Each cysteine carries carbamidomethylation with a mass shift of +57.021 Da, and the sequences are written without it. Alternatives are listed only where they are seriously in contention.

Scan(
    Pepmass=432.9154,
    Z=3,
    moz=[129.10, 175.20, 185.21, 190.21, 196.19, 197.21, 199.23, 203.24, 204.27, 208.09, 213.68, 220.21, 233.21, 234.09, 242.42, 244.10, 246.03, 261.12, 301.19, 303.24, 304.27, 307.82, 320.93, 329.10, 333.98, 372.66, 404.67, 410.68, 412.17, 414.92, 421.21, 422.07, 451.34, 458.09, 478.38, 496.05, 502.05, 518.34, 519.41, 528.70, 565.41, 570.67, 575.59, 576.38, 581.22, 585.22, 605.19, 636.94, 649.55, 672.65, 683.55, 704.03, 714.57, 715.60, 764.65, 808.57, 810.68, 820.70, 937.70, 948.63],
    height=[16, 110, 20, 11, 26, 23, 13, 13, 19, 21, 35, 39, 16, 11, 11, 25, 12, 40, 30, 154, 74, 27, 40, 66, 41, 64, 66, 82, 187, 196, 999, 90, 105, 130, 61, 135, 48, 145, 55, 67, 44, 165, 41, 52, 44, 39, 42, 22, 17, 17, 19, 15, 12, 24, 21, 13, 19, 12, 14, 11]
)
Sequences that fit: {"KLVIQTYFER": "firm, 99%"}
PTMs: none
Formula: C61H97N15O16
Calculated mass: 1295.7238 Da
Precursor error: +0.5 ppm
Bonds covered: 6 of 9
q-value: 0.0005
Protein's organism: Staphylococcus aureus
Neutral mass: 1295.724 Da
Peaks accounted for: 175.20 = y1; 451.34 = y3; 307.82 = y4 2+; 715.60 = y5; 528.70 = y8 2+; 585.22 = y9 2+; 683.55 = b6; 565.41 = b5-NH3; 414.92 = b7-H2O 2+

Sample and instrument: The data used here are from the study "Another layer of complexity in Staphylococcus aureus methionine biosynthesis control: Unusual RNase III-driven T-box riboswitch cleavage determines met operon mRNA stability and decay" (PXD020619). The specimen is from Staphylococcus aureus subsp. aureus str. Newman. Recorded for this sample: strain: Newman; material: cells; medium: chemically defined medium without methionine; treatment: methionine addition after methionine deprivation; dose: 10 mM methionine. Proteolysis: trypsin. Expect fragment mass errors of up to 0.5 m/z.